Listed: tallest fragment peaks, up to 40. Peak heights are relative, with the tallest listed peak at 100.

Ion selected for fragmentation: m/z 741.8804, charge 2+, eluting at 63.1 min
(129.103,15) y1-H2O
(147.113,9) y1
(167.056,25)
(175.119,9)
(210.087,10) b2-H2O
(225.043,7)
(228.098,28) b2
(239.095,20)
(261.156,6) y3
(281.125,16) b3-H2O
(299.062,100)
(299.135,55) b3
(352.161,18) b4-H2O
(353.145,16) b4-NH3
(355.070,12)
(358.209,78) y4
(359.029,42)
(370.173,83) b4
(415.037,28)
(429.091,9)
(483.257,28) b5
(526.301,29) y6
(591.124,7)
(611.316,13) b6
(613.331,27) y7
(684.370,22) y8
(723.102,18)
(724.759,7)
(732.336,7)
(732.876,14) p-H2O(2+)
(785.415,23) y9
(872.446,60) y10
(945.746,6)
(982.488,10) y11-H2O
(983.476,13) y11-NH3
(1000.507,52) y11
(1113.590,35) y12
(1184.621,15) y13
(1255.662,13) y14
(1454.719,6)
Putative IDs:
- [Acetyl]-ANAALQSTASPAPGGK 0.55
Neutral mass: 1481.746 Da

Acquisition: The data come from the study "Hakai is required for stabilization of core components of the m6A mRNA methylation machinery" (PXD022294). The sample analysed here came from Drosophila melanogaster. Sample conditions: strain: S2R+; material: cells; genotype: control knockdown (lacZ dsRNA). Digestion of the proteins employed trypsin. Instrument used: Q Exactive Plus. Fragmentation used: HCD.